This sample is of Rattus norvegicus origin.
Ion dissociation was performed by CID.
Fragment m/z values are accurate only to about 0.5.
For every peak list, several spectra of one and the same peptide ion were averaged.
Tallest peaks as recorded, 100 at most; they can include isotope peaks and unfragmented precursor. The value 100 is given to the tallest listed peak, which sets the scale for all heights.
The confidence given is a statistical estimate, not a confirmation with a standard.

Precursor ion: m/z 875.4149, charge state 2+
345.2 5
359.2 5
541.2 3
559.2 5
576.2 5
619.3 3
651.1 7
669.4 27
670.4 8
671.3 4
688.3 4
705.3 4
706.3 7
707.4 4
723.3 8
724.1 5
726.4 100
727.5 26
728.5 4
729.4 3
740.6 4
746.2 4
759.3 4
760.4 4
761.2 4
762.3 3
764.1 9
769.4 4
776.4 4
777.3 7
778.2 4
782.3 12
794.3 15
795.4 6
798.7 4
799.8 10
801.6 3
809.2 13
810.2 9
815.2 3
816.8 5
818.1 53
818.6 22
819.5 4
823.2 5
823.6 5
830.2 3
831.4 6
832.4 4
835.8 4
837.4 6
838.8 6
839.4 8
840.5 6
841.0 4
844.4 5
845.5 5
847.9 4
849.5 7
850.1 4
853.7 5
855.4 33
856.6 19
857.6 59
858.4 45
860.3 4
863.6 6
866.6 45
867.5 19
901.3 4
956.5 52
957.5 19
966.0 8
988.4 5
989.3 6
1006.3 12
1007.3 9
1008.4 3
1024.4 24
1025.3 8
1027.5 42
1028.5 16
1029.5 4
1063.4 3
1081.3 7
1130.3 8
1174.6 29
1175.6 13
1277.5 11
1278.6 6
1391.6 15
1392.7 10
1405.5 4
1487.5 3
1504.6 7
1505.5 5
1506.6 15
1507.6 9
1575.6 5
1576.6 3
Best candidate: DKDNCFATEGPNLVAR
Estimated probability: 99%
Mods: none
Protein: Albumin (Alb, P02770)
Organism: Rattus norvegicus
Stretches of unproven order: P11-L13
Explained peaks:
345.2 y3
359.2 b3
559.2 b5-NH3
576.2 b5
669.4 y6
670.4 y6 iso1
705.3 b6-H2O
706.3 b6-NH3
707.4 b6-NH3 iso1
723.3 b6
726.4 y7
727.5 y7 iso1
776.4 b7-H2O
777.3 b7-NH3
778.2 b7-NH3 iso1
794.3 b7
795.4 b7 iso1
818.1 y15++
837.4 y8-H2O
855.4 y8
856.6 y8 iso1
866.6 precursor-H2O++
956.5 y9
957.5 y9 iso1
1006.3 b9-H2O
1007.3 b9-H2O iso1
1024.4 b9
1025.3 b9 iso1
1027.5 y10
1028.5 y10 iso1
1063.4 b10-H2O
1174.6 y11
1175.6 y11 iso1
1277.5 y12
1278.6 y12 iso1
1391.6 y13
1392.7 y13 iso1
1405.5 b13
1504.6 b14
1505.5 b14 iso1
1506.6 y14
1507.6 y14 iso1
1575.6 b15
1576.6 b15 iso1